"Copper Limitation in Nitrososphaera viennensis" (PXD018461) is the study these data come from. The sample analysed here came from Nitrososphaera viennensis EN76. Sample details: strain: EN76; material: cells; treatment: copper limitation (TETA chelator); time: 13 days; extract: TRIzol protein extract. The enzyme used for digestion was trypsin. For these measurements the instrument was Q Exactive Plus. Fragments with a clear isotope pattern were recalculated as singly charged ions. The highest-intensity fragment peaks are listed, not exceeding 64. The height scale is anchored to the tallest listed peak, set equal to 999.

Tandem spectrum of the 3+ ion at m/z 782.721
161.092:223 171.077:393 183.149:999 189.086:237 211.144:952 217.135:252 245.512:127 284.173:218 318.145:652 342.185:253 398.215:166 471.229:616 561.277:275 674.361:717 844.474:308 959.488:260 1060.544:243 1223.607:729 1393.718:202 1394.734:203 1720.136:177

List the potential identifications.
STFPLMEFGIYTDGILYNHK
Confidence in the match: very strong, 99%

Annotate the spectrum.
* 161.092 = a2
* 171.077 = b2-H2O
* 183.149 = PL-CO internal
* 189.086 = b2
* 211.144 = PL internal
* 284.173 = y2
* 318.145 = b3-H2O
* 342.185 = PLM internal
* 398.215 = y3
* 471.229 = PLME internal
* 561.277 = y4
* 674.361 = y5
* 844.474 = y7
* 959.488 = y8
* 1060.544 = y9
* 1223.607 = y10
* 1393.718 = y12